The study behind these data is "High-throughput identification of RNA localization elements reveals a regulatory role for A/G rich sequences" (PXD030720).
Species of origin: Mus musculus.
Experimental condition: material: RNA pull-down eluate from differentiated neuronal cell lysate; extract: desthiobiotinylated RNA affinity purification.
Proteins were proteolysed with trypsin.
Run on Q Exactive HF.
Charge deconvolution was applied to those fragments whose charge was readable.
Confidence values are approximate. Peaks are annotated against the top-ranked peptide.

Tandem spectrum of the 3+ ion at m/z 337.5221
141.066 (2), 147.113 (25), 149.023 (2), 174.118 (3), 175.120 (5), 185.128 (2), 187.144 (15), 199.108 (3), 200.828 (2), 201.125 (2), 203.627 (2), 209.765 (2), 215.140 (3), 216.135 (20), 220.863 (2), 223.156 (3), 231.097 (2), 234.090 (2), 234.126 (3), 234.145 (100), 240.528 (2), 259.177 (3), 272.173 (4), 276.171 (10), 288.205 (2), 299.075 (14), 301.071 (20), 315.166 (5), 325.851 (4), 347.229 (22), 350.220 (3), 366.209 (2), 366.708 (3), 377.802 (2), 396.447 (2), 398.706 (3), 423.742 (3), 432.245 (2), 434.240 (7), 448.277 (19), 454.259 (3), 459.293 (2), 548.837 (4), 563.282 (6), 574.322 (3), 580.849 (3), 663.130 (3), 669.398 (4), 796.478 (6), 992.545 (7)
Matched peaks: y1 +K at 147.113, y2 +S at 234.145, y3 +I at 347.229, y3^2 at 174.118, y4 +T at 448.277, y8^2 at 432.245, b2 +FK at 276.171, b4 +GT at 434.240, b5 +E at 563.282, y2-H2O at 216.135, int TI-CO at 187.144, int IS at 201.125, int TI at 215.140, int TE at 231.097
Proposed peptide: FKGTETISK (almost certain)
Mods: none; Mass error: +0.1 ppm; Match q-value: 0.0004; From protein: Peptidyl-prolyl cis-trans isomerase FKBP3 (Fkbp3, Q62446); Residues: 72-80; Residues whose order the peaks leave open: G3-T4